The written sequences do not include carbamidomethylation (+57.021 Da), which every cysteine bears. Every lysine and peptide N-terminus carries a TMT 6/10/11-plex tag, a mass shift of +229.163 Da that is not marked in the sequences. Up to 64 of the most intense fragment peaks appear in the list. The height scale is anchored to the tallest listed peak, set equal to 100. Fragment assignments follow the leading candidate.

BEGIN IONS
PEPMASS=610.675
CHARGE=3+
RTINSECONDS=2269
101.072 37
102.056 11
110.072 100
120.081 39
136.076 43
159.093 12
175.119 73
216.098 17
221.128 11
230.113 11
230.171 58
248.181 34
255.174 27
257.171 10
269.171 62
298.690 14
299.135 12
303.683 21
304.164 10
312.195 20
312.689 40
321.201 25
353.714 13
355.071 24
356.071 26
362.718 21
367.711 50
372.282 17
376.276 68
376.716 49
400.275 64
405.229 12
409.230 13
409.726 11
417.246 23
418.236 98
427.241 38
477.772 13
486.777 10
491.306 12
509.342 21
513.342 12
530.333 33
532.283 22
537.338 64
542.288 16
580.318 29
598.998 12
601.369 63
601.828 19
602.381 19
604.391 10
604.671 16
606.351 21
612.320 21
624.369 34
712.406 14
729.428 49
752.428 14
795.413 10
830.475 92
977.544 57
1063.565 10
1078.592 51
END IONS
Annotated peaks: 175.119 y1, 304.164 y2, 417.246 y3, 530.333 y4, 601.369 y5, 729.428 y6, 830.475 y7, 977.544 y8, 1078.592 y9, 400.275 b2, 537.338 b3, 269.171 b3²⁺, 624.369 b4, 312.689 b4²⁺, 752.428 b5, 376.716 b5²⁺, 427.241 b6²⁺, 712.406 y6-NH3, 606.351 b4-H2O, 303.683 b4-H2O²⁺, 367.711 b5-H2O²⁺, 418.236 b6-H2O²⁺, 542.288 b8-H2O²⁺, 372.282 a2, 509.342 a3, 604.671 prec-H2O³⁺, 216.098 SQ internal, 230.113 QT internal, 101.072 Imm-Q, 102.056 Imm-E, 110.072 Imm-H, 120.081 Imm-F, 230.171 whole tag
Likeliest peptide: GLHSQTFTQALLER (confidence 99%)
Bonds covered: 12 of 13 | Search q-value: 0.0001 | Protein match: LAS1-like, ribosome biogenesis factor (Las1l, A0A096MJM8) | Taxon: Rattus norvegicus | Order not shown by the fragments: G1-L2

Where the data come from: The sample was taken from Rattus norvegicus. Sample conditions: material: adenohypophysis; multiplexed conditions: negative control and GnRH (gonadorelin) treated. The digesting enzyme was trypsin. Precursors were fragmented using HCD; instrument: Q Exactive HF.